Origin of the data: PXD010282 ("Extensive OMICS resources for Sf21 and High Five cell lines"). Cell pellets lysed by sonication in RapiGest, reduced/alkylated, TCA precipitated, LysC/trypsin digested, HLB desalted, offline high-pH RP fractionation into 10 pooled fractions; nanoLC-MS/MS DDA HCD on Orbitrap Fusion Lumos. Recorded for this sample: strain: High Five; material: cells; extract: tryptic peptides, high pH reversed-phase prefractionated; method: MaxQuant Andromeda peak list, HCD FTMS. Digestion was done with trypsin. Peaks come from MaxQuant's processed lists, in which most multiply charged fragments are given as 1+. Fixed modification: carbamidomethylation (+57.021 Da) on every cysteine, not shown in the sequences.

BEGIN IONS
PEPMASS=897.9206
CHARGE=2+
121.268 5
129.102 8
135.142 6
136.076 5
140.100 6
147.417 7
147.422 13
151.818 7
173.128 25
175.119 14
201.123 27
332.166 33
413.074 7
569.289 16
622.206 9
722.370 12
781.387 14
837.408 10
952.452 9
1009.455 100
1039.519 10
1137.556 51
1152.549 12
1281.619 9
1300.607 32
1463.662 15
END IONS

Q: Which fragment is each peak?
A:
y1	175.119
y6	722.370
y7	837.408
y8	952.452
y9	1009.455
y10	1137.556
y10++	569.289
y11	1300.607
y12	1463.662
b2	201.123
b3	332.166
a2	173.128
imm(Y)	136.076

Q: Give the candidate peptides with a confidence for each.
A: SIMYYKGDDDITFAR
Estimated confidence: 0.99

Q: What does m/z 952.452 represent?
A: You are looking at y8 at m/z 952.452, which corresponds to the last 8 residues (DDDITFAR), charge 1+.

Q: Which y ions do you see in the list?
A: y1, y6, y7, y8, y9, y10, y11 and y12.

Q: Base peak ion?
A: You are looking at y9 at m/z 1009.455, which corresponds to the last 9 residues (GDDDITFAR), charge 1+.